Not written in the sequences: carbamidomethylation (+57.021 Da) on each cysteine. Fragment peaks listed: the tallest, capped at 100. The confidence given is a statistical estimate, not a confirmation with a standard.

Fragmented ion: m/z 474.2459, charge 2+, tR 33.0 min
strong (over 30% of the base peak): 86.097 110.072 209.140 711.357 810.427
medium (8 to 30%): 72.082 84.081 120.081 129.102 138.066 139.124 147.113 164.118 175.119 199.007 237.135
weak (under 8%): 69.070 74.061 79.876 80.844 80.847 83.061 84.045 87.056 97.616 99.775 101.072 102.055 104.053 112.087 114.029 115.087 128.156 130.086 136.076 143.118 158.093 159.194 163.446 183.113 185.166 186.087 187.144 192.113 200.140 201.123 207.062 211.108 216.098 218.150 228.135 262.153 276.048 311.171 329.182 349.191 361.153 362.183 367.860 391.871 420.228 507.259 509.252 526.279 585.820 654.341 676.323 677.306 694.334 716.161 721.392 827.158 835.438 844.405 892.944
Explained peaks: 175.12 y1 +R | 526.28 y4 +FGF | 654.34 y5 +Q | 711.36 y6 +G | 810.43 y7 +V | 237.14 b2 +HV | 158.09 y1-NH3 | 362.18 y3-NH3 | 509.25 y4-NH3 | 694.33 y6-NH3 | 209.14 a2 | 186.09 GQ internal | 72.08 imm V | 84.05 imm Q-NH3 | 101.07 imm Q | 110.07 imm H | 112.09 imm R-NH3 | 120.08 imm F
Candidates, best first:
- HVGQFGFR | 99%
Modifications: none
Error: -0.1 ppm
Share of listed intensity explained: 58%
Precursor neutral mass: 946.477 Da
Residues whose order the peaks leave open: F5-F7
Probably mixed in: INTLSAMAK (2+, m/z 474.76): 147.11 y1 | 218.15 y2 | 228.14 b2 | 329.18 b3 | 349.19 y3 | 420.23 y4 | 507.26 y5 | 721.39 y7 | 835.44 y8

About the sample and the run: Biological source: Schistosoma mansoni. Sample conditions: material: esophageal fragment; time: adult, 45 days after mouse infection. The peptides result from digestion with trypsin.